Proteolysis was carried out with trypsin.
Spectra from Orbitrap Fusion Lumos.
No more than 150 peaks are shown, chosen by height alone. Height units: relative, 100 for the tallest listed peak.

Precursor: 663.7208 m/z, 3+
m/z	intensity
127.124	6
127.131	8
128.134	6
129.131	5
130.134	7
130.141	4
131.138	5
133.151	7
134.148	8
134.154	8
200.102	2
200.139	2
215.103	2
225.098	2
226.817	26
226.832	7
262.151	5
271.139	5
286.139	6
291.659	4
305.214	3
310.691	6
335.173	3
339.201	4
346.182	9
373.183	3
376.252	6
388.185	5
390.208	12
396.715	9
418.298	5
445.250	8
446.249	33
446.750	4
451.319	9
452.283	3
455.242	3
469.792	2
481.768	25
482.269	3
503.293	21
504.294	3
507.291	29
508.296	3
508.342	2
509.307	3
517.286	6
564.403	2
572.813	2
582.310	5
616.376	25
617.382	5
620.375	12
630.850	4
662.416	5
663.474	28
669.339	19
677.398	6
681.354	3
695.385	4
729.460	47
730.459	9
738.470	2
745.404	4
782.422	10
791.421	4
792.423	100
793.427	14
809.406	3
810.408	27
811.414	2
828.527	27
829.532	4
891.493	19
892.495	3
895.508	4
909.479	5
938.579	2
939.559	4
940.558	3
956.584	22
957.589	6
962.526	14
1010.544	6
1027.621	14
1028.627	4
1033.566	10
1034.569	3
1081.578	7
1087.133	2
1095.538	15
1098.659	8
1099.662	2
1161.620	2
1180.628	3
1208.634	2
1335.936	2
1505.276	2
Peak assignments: y2 +SR = 262.15; y3 +Q = 390.21; y4 +L = 503.29; y5 +L = 616.38; y6 +L = 729.46; y7 +V = 828.53; y8 +Q = 956.58; y9 +A = 1027.62; y10 +A = 1098.66; b1 +(tmtpro)-A = 376.25; b2 +M = 507.29; b3 +L = 620.38; b4 +G = 677.40; b5 +D = 792.42; b6 +V = 891.49; b7 +A = 962.53; b8 +A = 1033.57; b9 +Q = 1161.62; y3-NH3 = 373.18; y8-H2O = 938.58; y8-NH3 = 939.56; y8-H2O(2+) = 469.79; AQ internal = 200.10; DV internal = 215.10; AAQ internal = 271.14; LGD internal = 286.14; whole tag = 305.21; reporter ion = 127.12; reporter ion = 127.13; reporter ion = 128.13; reporter ion = 129.13; reporter ion = 130.13; reporter ion = 130.14; reporter ion = 131.14; reporter ion = 133.15; reporter ion = 134.15; reporter ion = 134.15; y4+i = 504.29; b2+i = 508.30; y5+i = 617.38; y6+i = 730.46; b5+i = 793.43; y7+i = 829.53; b6+i = 892.50; y8-NH3+i = 940.56; y8+i = 957.59; y9+i = 1028.63; b8+i = 1034.57; y10+i = 1099.66
Best match: (tmtpro)-AMLGDVAAQVLLLQSR, probability 99%
Modifications: a TMTpro tag on the N-terminus
Mass error: -0.4 ppm
Bond coverage: 14 of 15
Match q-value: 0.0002
Neutral mass: 1988.141 Da